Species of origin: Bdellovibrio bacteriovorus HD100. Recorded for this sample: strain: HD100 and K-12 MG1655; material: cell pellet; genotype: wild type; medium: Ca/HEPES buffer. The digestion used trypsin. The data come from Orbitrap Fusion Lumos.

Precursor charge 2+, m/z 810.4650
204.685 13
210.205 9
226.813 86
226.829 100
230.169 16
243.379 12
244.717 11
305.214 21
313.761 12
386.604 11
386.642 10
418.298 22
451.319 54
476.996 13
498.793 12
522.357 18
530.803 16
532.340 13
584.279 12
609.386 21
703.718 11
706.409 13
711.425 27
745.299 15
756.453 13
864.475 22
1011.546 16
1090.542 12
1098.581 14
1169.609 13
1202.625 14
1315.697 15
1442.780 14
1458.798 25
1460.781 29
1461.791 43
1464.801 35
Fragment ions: {"y1": 451.319, "y2": 522.357, "y3": 609.386, "y4": 756.453, "y9": 1202.625, "b1": 418.298, "b2": 532.340, "b4": 706.409, "b6": 864.475, "b7": 1011.546, "b8": 1098.581, "b9": 1169.609, "cleaved tag": 305.214}
Sequence: [TMTpro]-LNSSSAFSAK[TMTpro], firm, 99%
Mods: a TMTpro tag on the N-terminus and a TMTpro tag on K10
Calculated mass: 1618.9176 Da
Bonds covered: 7 of 9
Species: Bdellovibrio bacteriovorus
Neutral mass: 1618.915 Da